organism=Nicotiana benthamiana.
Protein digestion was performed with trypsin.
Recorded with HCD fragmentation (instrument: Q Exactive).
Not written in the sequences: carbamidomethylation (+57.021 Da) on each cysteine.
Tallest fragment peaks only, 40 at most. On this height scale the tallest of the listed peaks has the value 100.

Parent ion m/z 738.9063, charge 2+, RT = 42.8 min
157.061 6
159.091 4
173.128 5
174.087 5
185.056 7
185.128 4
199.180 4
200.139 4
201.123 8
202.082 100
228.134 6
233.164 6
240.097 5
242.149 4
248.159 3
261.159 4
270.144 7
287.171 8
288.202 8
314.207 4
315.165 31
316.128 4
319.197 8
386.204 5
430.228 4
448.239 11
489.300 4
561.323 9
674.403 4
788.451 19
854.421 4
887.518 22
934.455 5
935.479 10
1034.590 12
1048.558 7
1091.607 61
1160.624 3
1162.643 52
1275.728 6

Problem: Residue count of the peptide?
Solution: Length: 14 residues.

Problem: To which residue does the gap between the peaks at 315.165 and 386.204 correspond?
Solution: A residue mass of 71.037, that of alanine (A), matches the observed gap of 71.039.

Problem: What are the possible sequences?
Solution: SNIAGFVNLLETAK
ID confidence: firm

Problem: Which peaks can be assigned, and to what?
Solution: a2 = 174.087; b2-NH3 = 185.056; internal IA = 185.128; y2-H2O = 200.139; y2-NH3 = 201.123; b2 = 202.082; internal NI = 228.134; internal IAG = 242.149; a3 = 287.171; b3 = 315.165; y3 = 319.197; b4 = 386.204; y4-H2O = 430.228; y4 = 448.239; y5 = 561.323; y6 = 674.403; y7 = 788.451; y8 = 887.518; y9 = 1034.590; y10 = 1091.607; y11 = 1162.643; y12 = 1275.728

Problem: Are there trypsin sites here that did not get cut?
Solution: No missed sites.

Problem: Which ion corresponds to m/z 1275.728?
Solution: That peak, m/z 1275.728, is y12: the last 12 residues (IAGFVNLLETAK), charge 1+.